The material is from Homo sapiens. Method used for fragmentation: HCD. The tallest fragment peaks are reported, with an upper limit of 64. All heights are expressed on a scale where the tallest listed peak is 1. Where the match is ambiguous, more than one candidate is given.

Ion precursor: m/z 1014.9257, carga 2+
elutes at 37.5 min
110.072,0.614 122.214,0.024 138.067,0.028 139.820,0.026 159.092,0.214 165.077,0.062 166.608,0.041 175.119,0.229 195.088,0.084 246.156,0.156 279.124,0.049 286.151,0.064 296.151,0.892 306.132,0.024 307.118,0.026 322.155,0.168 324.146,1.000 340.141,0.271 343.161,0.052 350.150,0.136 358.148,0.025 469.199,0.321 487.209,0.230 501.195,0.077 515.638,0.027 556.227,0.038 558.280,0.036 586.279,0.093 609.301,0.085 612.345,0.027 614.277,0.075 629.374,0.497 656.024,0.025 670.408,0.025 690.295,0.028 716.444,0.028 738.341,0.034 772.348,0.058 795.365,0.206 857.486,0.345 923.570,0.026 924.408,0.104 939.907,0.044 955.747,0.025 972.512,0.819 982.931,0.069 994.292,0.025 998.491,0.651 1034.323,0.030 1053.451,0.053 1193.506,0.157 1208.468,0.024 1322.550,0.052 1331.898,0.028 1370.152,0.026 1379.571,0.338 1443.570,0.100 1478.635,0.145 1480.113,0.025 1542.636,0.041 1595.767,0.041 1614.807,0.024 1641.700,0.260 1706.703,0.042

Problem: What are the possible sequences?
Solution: HWYVGEGM(+15.99)EEGEFSEAR
Match confidence: 99%

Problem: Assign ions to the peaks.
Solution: {"b2": 324.146, "a2": 296.151, "immonium H": 110.072, "y13-CH4SO": 1379.571, "b3-H2O": 469.199, "y15-CH4SO": 1641.700, "b3": 487.209, "y1": 175.119, "immonium W": 159.092, "y7": 795.365, "internal-WY-CO": 322.155, "y11-CH4SO": 1193.506, "y2": 246.156, "y14-CH4SO": 1478.635, "internal-WY": 350.150, "y8": 924.408, "y13": 1443.570, "b4": 586.279, "y5": 609.301, "precursor-CH4SO 2+": 982.931, "b6": 772.348, "y9": 1053.451, "internal-VGEG": 343.161, "y12-CH4SO": 1322.550, "y14": 1542.636, "a4": 558.280, "y6": 738.341, "b2-H2O": 306.132}

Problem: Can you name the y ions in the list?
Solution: y1, y2, y5, y6, y7, y8, y9, y13 and y14.

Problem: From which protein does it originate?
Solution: Tubulin alpha-1A chain (TUBA1A, Q71U36), residues 406 to 422; the same sequence is also encoded elsewhere (other genes: 7).

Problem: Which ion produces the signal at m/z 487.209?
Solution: At m/z 487.209 the ion is b3, which denotes the first 3 residues (HWY), charge 1+.

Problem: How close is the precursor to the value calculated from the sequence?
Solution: Theory gives m/z 1014.9233; the error is then +2.4 ppm.